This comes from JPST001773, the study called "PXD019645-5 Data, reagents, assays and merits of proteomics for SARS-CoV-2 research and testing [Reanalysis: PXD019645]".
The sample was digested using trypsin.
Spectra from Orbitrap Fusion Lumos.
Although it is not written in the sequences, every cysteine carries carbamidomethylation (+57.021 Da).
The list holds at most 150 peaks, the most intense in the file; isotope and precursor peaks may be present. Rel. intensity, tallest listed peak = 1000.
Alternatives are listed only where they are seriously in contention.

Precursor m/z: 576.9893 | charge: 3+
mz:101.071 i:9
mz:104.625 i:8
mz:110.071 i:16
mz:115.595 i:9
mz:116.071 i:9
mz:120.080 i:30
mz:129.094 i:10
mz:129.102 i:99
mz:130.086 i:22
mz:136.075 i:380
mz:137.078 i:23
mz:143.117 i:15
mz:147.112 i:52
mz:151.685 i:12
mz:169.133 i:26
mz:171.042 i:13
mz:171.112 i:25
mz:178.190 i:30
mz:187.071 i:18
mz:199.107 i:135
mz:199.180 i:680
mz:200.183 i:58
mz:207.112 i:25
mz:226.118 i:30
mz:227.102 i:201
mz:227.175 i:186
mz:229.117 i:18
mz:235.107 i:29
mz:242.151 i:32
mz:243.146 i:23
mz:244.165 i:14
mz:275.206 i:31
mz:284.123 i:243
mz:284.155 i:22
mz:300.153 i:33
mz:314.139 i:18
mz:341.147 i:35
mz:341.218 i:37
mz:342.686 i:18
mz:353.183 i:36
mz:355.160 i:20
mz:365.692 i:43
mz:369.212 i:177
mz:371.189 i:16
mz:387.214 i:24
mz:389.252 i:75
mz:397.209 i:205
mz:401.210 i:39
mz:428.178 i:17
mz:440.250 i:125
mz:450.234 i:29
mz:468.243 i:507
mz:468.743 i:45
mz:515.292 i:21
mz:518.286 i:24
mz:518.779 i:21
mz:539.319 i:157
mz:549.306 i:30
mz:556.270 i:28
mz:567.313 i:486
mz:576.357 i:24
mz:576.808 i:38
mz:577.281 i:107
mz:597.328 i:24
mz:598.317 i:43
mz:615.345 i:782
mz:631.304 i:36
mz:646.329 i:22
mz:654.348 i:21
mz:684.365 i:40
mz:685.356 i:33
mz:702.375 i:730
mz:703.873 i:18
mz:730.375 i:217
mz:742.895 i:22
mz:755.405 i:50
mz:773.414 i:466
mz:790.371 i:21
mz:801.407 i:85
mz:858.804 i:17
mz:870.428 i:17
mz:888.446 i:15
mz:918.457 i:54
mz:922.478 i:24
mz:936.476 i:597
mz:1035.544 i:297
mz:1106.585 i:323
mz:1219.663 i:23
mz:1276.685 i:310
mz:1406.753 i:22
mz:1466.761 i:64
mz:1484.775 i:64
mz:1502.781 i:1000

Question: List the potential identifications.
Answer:
#1 LLPEGLAVYASPENKK - 99%

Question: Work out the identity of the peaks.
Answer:
147.112  y1+
275.206  y2+
389.252  y3+
615.345  y5+
702.375  y6+
773.414  y7+
387.214  y7++
936.476  y8+
1035.544  y9+
1106.585  y10+
1219.663  y11+
1276.685  y12+
1502.781  y14+
227.175  b2+
129.102  y1-H2O+
130.086  y1-NH3+
597.328  y5-H2O+
598.317  y5-NH3+
684.365  y6-H2O+
685.356  y6-NH3+
342.686  y6-H2O++
755.405  y7-H2O+
918.457  y8-H2O+
1484.775  y14-H2O+
742.895  y14-H2O++
199.180  a2+
143.117  internal-GL-CO
171.112  internal-GL
187.071  internal-EG
199.107  internal-PE-CO
207.112  internal-YA-CO
227.102  internal-PE
235.107  internal-YA
242.151  internal-GLA
243.146  internal-NK
284.123  internal-PEG
300.153  internal-EGL
341.147  internal-PEN
341.218  internal-GLAV
371.189  internal-EGLA
397.209  internal-LPEG
428.178  internal-SPEN
468.243  internal-PEGLA
567.313  internal-PEGLAV
136.075  imm. Y
137.078  imm. Y 13C
200.183  a2+ 13C

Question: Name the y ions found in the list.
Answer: y1, y2, y3, y5, y6, y7, y8, y9, y10, y11, y12 and y14.

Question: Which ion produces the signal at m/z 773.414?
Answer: The peak at m/z 773.414 comes from y7+, that is, the last 7 residues (ASPENKK), charge 1+.

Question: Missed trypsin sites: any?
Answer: Uncut after K15; total 1.